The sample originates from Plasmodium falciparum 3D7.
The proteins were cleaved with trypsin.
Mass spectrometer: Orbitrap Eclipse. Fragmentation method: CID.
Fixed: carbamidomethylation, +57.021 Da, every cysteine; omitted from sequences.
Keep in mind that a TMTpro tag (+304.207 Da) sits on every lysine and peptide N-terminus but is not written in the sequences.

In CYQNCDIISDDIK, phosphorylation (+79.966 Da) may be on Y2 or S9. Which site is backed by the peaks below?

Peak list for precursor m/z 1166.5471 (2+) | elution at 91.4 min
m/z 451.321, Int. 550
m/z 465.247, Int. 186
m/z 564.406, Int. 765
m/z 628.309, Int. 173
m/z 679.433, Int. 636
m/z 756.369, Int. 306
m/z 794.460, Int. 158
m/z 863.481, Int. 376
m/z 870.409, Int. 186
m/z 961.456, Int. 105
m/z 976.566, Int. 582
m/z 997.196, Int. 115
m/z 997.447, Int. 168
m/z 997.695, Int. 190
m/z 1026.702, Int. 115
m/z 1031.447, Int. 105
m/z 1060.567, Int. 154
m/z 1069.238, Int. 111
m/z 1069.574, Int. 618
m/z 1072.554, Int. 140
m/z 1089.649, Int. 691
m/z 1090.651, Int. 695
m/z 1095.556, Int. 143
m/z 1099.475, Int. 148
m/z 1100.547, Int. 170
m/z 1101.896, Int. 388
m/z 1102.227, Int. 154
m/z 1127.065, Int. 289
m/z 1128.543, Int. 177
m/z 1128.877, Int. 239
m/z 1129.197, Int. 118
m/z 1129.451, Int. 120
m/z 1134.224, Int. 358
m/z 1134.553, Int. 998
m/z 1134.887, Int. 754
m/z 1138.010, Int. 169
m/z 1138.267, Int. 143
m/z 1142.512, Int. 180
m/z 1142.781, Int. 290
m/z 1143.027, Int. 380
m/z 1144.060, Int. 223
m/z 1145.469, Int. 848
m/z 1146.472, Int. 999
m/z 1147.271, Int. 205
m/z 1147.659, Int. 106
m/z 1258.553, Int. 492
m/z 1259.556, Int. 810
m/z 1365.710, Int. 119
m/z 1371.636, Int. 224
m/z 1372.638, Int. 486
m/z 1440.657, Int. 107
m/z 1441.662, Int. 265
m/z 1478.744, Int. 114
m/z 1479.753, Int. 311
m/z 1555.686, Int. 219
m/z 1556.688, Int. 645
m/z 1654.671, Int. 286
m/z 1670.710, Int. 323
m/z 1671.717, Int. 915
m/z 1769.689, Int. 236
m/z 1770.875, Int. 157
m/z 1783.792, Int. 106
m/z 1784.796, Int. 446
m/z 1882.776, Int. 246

b3 at 756.369, b6 at 1145.469 and b7 at 1258.553: consistent with S9, not with Y2. Site: S9. Peptide: CYQNCDIIS[+79.9663]DDIK.

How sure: near certain
Peak identities: y1 at 451.32, y2 at 564.41, y3 at 679.43, y4 at 794.46, y5 at 961.46, b1 at 465.25, b2 at 628.31, b3 at 756.37, b4 at 870.41, b6 at 1145.47, b7 at 1258.55, b8 at 1371.64, y5-H3PO4 at 863.48, y6-H3PO4 at 976.57, y7-H3PO4 at 1089.65, y10-H3PO4 at 1478.74, b9-H3PO4 at 1440.66, b10-H3PO4 at 1555.69, b11-H3PO4 at 1670.71, b12-H3PO4 at 1783.79, y7-H3PO4 isotope at 1090.65, b6 isotope at 1146.47